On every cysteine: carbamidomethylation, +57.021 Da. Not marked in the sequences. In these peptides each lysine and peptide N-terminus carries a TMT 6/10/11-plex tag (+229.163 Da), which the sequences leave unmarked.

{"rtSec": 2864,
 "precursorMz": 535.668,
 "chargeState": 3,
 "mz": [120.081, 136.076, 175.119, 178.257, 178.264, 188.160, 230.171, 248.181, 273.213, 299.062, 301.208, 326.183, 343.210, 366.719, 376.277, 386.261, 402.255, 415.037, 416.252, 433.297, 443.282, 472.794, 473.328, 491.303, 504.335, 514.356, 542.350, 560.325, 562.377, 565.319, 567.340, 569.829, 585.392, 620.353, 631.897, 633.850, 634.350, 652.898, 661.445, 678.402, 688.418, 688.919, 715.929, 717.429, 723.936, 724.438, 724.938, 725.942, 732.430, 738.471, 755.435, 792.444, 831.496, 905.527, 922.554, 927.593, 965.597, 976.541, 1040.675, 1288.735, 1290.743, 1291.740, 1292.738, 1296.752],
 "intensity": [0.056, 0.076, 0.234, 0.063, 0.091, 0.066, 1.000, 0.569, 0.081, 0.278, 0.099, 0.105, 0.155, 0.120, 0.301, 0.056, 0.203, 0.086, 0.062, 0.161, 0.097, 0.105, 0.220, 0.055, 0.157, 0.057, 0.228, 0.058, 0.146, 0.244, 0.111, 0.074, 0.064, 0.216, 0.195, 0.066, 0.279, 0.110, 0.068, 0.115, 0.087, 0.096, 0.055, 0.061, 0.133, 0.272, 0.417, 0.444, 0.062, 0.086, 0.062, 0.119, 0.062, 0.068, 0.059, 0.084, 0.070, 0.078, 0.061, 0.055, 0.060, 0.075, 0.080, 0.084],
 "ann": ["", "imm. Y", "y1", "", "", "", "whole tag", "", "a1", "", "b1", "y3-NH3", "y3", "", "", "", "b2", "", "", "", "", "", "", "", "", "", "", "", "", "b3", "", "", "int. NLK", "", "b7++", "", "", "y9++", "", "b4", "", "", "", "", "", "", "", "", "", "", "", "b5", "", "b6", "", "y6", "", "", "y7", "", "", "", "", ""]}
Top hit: ATYINLKPAR
Certainty: 99%
Other possibilities: nothing close
Modified residues: only the fixed ones
Formula: C68[13C]8H127N17[15N]2O18
Explained intensity: 33%
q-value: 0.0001
Precursor neutral mass: 1603.982 Da

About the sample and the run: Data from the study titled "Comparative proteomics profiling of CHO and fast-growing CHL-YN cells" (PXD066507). This sample is of Cricetulus griseus origin. Recorded for this sample: tmt channels: CHO-K1-IgG cells, CHL-YN-IgG cells, lung tissue (triplicates); fraction: 24. Protein cleavage by trypsin. Mass spectrometer: Orbitrap Fusion Lumos. Fragmentation method: HCD.